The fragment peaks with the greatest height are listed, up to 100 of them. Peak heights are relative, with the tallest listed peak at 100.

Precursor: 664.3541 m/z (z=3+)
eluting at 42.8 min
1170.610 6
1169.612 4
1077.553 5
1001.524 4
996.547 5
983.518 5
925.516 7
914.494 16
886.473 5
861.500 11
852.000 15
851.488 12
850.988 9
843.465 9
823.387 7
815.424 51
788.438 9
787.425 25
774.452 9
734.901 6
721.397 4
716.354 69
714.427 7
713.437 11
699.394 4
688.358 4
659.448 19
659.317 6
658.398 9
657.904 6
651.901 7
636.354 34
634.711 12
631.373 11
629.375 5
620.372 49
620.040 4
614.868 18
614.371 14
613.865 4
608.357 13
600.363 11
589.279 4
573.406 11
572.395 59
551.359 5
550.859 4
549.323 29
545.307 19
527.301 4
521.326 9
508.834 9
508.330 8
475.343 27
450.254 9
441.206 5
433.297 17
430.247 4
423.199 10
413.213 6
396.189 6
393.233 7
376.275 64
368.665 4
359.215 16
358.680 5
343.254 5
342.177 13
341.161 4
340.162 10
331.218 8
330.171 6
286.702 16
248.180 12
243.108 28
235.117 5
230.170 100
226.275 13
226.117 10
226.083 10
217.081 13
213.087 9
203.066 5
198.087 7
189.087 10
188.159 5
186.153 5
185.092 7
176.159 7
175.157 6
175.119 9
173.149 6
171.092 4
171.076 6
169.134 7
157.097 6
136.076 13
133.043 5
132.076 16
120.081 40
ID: [TMT6plex]-EWNGVVSESDSPVK[TMT6plex]
Assignment confidence: secure
Modified residues: a TMT 6/10/11-plex tag on the N-terminus and a TMT 6/10/11-plex tag on K14; Theoretical neutral mass: 1990.0413 Da; Mass error: -0.4 ppm; Matched intensity: 37%; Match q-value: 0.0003; Taxon: Homo sapiens; Measured neutral mass: 1990.040 Da; Order not shown by the fragments: W2-G4, E8-S9, D10-S11
Marked peaks: 376.275 y1, 475.343 y2, 572.395 y3, 286.702 y3^2+, 774.452 y5, 1077.553 y8, 359.215 b1, 716.354 b4, 815.424 b5, 914.494 b6, 1001.524 b7, 843.465 y6-H2O, 983.518 b7-H2O, 331.218 a1, 688.358 a4, 787.425 a5, 230.170 tag ion

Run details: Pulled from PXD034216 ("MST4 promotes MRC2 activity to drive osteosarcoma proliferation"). This one is from Homo sapiens. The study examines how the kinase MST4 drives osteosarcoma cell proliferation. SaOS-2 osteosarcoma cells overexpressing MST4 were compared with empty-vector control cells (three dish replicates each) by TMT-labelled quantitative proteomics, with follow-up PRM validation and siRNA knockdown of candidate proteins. Sample conditions: strain: SaOS-2; material: osteosarcoma cells; tmt mix: MST4 overexpression and empty vector control, three replicates each. Enzyme used for proteolysis: trypsin. Mass spectrometer: Orbitrap Fusion. Fragmentation method: HCD.